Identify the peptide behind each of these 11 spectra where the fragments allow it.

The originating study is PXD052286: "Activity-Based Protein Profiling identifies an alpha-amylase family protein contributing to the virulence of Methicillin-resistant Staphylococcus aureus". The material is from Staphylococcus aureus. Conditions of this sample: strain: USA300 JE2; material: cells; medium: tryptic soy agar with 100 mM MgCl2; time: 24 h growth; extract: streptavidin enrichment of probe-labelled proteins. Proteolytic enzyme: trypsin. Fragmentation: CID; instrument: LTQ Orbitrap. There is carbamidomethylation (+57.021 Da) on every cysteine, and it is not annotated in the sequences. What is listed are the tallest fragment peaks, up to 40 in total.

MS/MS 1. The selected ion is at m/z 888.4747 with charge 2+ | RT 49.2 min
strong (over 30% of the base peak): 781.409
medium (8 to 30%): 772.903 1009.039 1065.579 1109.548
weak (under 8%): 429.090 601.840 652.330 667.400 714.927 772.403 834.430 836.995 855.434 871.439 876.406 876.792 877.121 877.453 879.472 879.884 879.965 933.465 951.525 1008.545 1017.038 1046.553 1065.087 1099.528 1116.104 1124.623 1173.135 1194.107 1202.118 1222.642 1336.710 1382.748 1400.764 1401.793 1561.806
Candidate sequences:
1. TIPELINTIEYLNDK (confidence 80%)
2. another sequence or form (confidence 20%)
Precursor neutral mass: 1774.935 Da
Fragment annotation:
y_5	652.330
b_6	667.400
y_13-H2O++	772.403
y_13-NH3++	772.903
y_13++	781.409
precursor-H2O++	879.472
precursor-NH3++	879.965
y_9	1109.548
b_10	1124.623
y_10	1222.642
b_12-H2O	1382.748
b_12	1400.764
y_13	1561.806

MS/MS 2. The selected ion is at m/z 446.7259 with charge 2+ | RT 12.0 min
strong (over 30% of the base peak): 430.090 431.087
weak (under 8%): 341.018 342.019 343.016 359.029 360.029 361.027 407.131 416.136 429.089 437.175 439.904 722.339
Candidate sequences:
1. VAM[Oxidation]EIADK (confidence 60%)
2. another sequence or form (confidence 40%)
Precursor neutral mass: 891.437 Da
Fragment annotation:
y_6	722.339

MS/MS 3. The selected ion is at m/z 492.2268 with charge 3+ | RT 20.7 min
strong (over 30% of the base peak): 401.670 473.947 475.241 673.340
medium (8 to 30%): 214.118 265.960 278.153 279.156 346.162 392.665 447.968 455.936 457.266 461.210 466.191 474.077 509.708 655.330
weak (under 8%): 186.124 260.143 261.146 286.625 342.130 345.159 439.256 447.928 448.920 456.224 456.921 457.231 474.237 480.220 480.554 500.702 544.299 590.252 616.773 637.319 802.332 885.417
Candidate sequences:
1. LETISEPDEN[Deamidated]GNR (confidence 75%)
2. LETISEPDENGN[Deamidated]R (confidence 20%)
The site of the modification is ambiguous.
Source protein: Pyruvate carboxylase (pycA, A0A0H3JRU9) | Taxon: Staphylococcus aureus | Precursor neutral mass: 1473.659 Da
Fragment annotation (best match):
y_5-H2O++	286.625
internal-EPD	342.130
y_7-H2O++	392.665
y_7++	401.670
b_4-H2O	439.256
b_4	457.266
y_4	461.210
y_8++	466.191
y_9-H2O++	500.702
y_9++	509.708
b_5	544.299
y_5	590.252
y_11++	616.773
b_6-H2O	655.330
b_6	673.340
y_7	802.332
b_8	885.417

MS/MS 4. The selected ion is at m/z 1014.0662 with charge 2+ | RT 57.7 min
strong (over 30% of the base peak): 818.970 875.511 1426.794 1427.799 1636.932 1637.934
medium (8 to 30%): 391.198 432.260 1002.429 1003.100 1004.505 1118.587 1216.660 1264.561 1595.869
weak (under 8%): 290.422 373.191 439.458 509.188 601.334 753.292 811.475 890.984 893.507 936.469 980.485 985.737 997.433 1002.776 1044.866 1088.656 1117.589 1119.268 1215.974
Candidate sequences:
1. NYLPLPIVISEAEGVWVK (confidence 90%)
Modifications: none | Source protein: Ornithine aminotransferase 2 (rocD2, P60297) | Taxon: Staphylococcus aureus | Precursor neutral mass: 2026.118 Da
Fragment annotation:
b_3-H2O	373.191
b_3	391.198
y_3	432.260
b_5	601.334
b_7	811.475
y_15++	818.970
y_16++	875.511
b_8-NH3	893.507
y_9	1004.505
y_10	1117.589
y_10 isotope	1118.587
y_11	1216.660
y_13	1426.794
y_13 isotope	1427.799
b_15	1595.869
y_15	1636.932
y_15 isotope	1637.934

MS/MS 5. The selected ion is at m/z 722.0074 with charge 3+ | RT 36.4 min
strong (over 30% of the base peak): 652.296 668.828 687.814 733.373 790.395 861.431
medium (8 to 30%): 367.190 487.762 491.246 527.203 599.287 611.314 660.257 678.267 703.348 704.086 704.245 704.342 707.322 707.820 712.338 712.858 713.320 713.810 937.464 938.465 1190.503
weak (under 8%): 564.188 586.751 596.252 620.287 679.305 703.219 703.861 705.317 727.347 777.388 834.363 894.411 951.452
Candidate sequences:
1. YTLYEGNDSFLAGPTEATSK (confidence 60%)
2. another sequence or form (confidence 40%)
Precursor neutral mass: 2163.000 Da
Fragment annotation:
y_7++	367.190
y_10++	487.762
b_5-H2O	652.296
y_7	733.373
y_8	790.395
y_9	861.431
b_10	1190.503

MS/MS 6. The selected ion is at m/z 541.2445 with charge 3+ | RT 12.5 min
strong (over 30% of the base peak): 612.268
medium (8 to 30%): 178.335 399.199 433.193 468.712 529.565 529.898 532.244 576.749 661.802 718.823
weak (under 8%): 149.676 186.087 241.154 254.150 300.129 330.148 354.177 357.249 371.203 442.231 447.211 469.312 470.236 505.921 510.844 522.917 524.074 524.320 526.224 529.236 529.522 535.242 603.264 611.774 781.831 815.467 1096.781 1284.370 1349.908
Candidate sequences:
1. ANNVATDAN[Deamidated]HSYTSR (confidence 85%)
2. another sequence or form (confidence 15%)
Modifications: deamidation on N9 | Source protein: UPF0478 protein SAV1739 (SAV1739, Q99TC5) | Taxon: Staphylococcus aureus | Precursor neutral mass: 1620.712 Da
Fragment annotation:
b_2	186.087
b_3	300.129
a_4	371.203
b_4	399.199
y_7++	433.193
y_8++	468.712
b_5	470.236
y_9++	526.224
precursor-H2O+++	535.242
y_10++	576.749
y_11-H2O++	603.264
y_11++	612.268
y_12++	661.802
y_13++	718.823

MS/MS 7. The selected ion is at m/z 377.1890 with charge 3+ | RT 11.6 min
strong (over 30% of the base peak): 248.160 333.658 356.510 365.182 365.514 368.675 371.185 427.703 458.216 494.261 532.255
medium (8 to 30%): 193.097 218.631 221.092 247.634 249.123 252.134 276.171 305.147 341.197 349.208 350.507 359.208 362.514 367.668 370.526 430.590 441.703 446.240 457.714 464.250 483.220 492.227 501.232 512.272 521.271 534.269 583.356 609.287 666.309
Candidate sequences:
1. KFTSGD[Dehydrated]YTTK (confidence 70%)
2. KFTSGDYT[Dehydrated]TK (confidence 15%)
3. another sequence or form (confidence 15%)
The site of the modification is ambiguous.
Source protein: Pyruvate carboxylase (pycA, A0A0H3JRU9) | Taxon: Staphylococcus aureus | Precursor neutral mass: 1128.545 Da
Fragment annotation (best match):
y_4-H2O++	247.634
y_2	248.160
internal-FT	249.123
b_5-H2O++	252.134
b_2	276.171
y_5++	305.147
y_6++	333.658
y_3	349.208
b_3-H2O	359.208
precursor-H2O+++	371.185
b_8++	441.703
b_4-H2O	446.240
b_4	464.250
b_9-H2O++	483.220
b_9++	492.227
y_4-H2O	494.261
y_9++	501.232
y_4	512.272
b_5	521.271
y_5	609.287
y_6	666.309

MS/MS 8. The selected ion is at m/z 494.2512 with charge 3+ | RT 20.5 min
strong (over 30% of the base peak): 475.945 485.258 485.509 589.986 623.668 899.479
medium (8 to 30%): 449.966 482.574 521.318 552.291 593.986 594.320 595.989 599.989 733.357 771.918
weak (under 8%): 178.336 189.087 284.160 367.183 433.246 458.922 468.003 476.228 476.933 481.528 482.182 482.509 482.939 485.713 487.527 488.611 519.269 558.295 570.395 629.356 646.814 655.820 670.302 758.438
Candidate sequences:
1. VAYVESVNSNGSVR (confidence 35%)
2. another sequence or form (confidence 65%)
Precursor neutral mass: 1479.732 Da
Fragment annotation:
y_7++	367.183
b_4	433.246
y_12-H2O++	646.814
y_12++	655.820
y_7	733.357

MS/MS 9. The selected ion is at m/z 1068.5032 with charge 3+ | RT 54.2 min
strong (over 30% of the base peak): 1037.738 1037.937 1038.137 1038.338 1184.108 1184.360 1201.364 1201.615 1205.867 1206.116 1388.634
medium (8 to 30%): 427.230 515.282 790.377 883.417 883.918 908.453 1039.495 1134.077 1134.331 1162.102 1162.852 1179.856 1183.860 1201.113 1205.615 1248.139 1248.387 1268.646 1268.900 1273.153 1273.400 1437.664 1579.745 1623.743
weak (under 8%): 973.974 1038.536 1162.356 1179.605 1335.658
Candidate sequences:
1. NQLAPGTEGGFTTYWPTNEVMPIFDAAM[Oxidation]K with an M+1 precursor (confidence 60%)
2. another sequence or form (confidence 40%)
Precursor neutral mass: 3202.488 Da (M+1 peak)
Fragment annotation:
b_4	427.230
y_14++	790.377
y_15++	883.417
y_15++ isotope	883.918
y_8	908.453
y_9	1039.495
y_25++	1388.634
b_14	1437.664
y_14	1579.745
b_15	1623.743

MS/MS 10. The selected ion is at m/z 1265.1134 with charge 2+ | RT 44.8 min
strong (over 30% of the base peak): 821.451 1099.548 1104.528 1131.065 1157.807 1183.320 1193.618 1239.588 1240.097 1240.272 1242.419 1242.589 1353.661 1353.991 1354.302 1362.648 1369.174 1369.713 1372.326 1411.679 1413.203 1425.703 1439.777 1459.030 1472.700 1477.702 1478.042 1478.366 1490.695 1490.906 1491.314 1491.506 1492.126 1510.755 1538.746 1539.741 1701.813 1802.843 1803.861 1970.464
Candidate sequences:
1. SDEPIALTYDETGTDVNFGALTAK with an M+1 precursor (confidence 60%)
2. another sequence or form (confidence 40%)
Precursor neutral mass: 2528.212 Da (M+1 peak)
Fragment annotation:
y_8	821.451
y_12	1193.618
y_15	1538.746
y_15 isotope	1539.741
y_16	1701.813
y_17	1802.843
y_17 isotope	1803.861

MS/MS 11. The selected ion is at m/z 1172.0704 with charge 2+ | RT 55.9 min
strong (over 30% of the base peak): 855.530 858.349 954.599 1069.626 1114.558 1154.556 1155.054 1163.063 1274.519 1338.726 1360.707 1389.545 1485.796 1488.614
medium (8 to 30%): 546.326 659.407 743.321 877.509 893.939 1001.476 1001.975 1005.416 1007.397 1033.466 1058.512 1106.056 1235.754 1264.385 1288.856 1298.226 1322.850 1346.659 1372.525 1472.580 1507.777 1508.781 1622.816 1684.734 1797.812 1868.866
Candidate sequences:
1. DLLSEYDFPGDDVPVIAGSALK and a sodium ion in place of a proton (+21.982 Da), position not fixed by the fragments (confidence 90%)
Source protein: Elongation factor Tu (tuf, P64028) | Taxon: Staphylococcus aureus | Precursor neutral mass: 2342.126 Da
Fragment annotation:
y_6	546.326
y_7	659.407
y_9	855.530
b_7	858.349
y_10	954.599
y_19++	1001.476
y_19++ isotope	1001.975
b_8	1005.416
y_11	1069.626
y_21++	1114.558
precursor-H2O++	1163.063
b_11	1274.519
y_14	1338.726
b_12	1389.545
y_15	1485.796
b_13	1488.614
y_16	1622.816
b_15	1684.734
b_16	1797.812
b_17	1868.866